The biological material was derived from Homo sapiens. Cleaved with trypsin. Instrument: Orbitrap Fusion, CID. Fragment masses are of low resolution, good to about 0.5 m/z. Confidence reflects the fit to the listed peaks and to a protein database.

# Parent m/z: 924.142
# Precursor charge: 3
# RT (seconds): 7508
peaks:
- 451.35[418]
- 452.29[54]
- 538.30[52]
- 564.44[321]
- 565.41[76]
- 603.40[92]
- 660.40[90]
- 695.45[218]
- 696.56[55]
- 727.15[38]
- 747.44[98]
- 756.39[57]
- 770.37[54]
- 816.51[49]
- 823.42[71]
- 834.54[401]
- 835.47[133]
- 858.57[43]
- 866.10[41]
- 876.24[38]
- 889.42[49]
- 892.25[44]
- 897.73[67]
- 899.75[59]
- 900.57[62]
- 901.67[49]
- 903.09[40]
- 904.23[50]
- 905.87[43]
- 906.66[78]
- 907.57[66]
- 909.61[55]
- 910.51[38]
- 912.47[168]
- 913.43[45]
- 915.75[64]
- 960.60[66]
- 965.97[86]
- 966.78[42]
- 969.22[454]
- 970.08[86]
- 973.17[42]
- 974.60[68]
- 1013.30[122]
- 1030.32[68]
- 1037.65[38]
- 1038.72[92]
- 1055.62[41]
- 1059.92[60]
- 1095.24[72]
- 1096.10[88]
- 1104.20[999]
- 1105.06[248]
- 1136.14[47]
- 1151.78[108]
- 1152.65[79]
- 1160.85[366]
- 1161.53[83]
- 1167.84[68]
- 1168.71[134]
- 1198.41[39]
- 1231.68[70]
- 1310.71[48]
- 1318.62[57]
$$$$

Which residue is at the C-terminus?
Lysine, symbol K.

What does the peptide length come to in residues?
Residue count: 22.

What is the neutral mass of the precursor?
2769.404 Da = 3 × (m/z − 1.00728).

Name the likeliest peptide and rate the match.
(+304.21)-AAGVGSSPGDQSGDENITQMLK(+304.21) (99%)

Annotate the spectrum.
451.35 -> y1 | 564.44 -> y2 | 695.45 -> y3 | 1037.65 -> y6 | 1151.78 -> y7 | 770.37 -> y11++ | 969.22 -> y15++ | 603.40 -> b4 | 660.40 -> b5 | 747.44 -> b6 | 1231.68 -> b11 | 1318.62 -> b12 | 974.60 -> b18++ | 1038.72 -> b19++ | 1104.20 -> b20++ | 1160.85 -> b21++ | 906.66 -> y5-H2O | 816.51 -> b7-H2O | 834.54 -> y12++ or b7 | 452.29 -> y1 iso1 | 565.41 -> y2 iso1 | 696.56 -> y3 iso1 | 1152.65 -> y7 iso1